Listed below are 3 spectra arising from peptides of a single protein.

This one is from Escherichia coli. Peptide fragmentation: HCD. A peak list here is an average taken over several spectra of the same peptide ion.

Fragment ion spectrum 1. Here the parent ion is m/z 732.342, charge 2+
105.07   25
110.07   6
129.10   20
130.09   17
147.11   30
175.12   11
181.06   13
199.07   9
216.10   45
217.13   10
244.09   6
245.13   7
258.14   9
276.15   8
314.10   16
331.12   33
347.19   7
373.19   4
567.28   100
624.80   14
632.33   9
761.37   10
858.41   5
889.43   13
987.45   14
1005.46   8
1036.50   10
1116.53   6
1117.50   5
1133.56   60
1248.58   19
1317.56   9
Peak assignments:
m/z 147.11: y1 +K
m/z 276.15: y2 +E
m/z 347.19: y3 +A
m/z 632.33: y5 +RE
m/z 761.37: y6 +E
m/z 889.43: y7 +Q
m/z 1036.50: y8 +F
m/z 1133.56: y9 +P
m/z 567.28: y9^2
m/z 1248.58: y10 +D
m/z 624.80: y10^2
m/z 216.10: b2 +SQ
m/z 331.12: b3 +D
m/z 1117.50: b9
m/z 1317.56: b11 +AE
m/z 129.10: y1-H2O
m/z 130.09: y1-NH3
m/z 258.14: y2-H2O
m/z 1116.53: y9-NH3
m/z 199.07: b2-NH3
m/z 314.10: b3-NH3
m/z 217.13: int. PF-CO
m/z 244.09: int. QD
m/z 245.13: int. PF
m/z 373.19: int. PFQ
Best candidate: SQDPFQEREAEK
ID confidence: 0.99

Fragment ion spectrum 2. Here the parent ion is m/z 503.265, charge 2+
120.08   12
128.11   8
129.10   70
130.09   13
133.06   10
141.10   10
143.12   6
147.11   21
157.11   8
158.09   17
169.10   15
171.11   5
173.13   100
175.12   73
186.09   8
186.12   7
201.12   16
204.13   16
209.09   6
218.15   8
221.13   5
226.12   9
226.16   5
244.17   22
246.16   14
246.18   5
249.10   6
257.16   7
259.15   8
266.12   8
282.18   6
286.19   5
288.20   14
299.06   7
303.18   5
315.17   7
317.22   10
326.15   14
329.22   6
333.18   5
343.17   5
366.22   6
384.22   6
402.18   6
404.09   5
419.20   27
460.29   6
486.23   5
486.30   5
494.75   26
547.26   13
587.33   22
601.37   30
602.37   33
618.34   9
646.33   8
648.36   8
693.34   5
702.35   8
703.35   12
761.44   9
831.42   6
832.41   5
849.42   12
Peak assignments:
m/z 175.12: y1 +R
m/z 303.18: y2 +Q
m/z 587.33: y5 +QVG
m/z 702.35: y6 +D
m/z 849.42: y7 +F
m/z 419.20: b3 +RFD
m/z 547.26: b4 +Q
m/z 646.33: b5 +V
m/z 703.35: b6 +G
m/z 831.42: b7 +Q
m/z 157.11: y1-H2O
m/z 158.09: y1-NH3
m/z 343.17: y3-NH3
m/z 832.41: y7-NH3
m/z 402.18: b3-NH3
m/z 618.34: a5
m/z 494.75: prec-NH3^2
m/z 120.08: Imm-F
Best candidate: RFDQVGQR
ID confidence: 0.99

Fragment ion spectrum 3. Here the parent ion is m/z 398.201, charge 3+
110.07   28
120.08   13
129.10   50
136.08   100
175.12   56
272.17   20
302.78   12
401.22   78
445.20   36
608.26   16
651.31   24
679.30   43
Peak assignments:
m/z 175.12: y1 +R
m/z 401.22: y3 +PE
m/z 445.20: b3 +RQC(cam)
m/z 608.26: b4 +Y
m/z 679.30: b5 +A
m/z 651.31: a5
m/z 136.08: Imm-Y
Best candidate: RQC(cam)YALPER
ID confidence: 0.99

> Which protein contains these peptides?
Ribonuclease R (rnr, P21499).

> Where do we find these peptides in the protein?
SQDPFQEREAEK (2-13), RQCYALPER (73-81), RFDQVGQR (683-690).

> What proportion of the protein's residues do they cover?
A total of 29 of 813 residues (4%).